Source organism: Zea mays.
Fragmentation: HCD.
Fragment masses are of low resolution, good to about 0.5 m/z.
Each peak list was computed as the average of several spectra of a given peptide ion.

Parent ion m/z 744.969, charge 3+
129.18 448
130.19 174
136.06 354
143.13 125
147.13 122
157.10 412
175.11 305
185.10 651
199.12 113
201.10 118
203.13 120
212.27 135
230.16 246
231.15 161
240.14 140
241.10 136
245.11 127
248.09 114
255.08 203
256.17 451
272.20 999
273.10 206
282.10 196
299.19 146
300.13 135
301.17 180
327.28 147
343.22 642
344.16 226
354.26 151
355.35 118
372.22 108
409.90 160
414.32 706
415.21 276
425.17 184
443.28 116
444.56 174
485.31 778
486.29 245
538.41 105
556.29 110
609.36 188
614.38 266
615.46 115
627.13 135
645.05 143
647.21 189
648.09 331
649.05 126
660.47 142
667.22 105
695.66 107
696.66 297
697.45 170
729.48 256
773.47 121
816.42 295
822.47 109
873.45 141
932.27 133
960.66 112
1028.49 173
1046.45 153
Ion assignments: 136.06 imm. Y, 157.10 y1-H2O or a2, 175.11 y1, 185.10 b2, 256.17 b3, 272.20 y2, 299.19 a4, 327.28 b4, 343.22 y3, 414.32 y4, 415.21 y4 M+1, 485.31 y5 or b6, 556.29 b7, 609.36 b8-H2O, 614.38 y6, 615.46 y6 M+1, 660.47 b14-H3PO4²⁺, 729.48 y7, 816.42 y8, 1028.49 y10-H2O, 1046.45 y10
Peptide call: IAAATGAAYS[Phospho]DDDDSDEAAAPR
Assignment confidence: likely, 75%
Competing matches: IAAATGAAY[Phospho]SDDDDSDEAAAPR - long shot, 15%; IAAATGAAYSDDDDS[Phospho]DEAAAPR - long shot, 5%
Localization is not certain.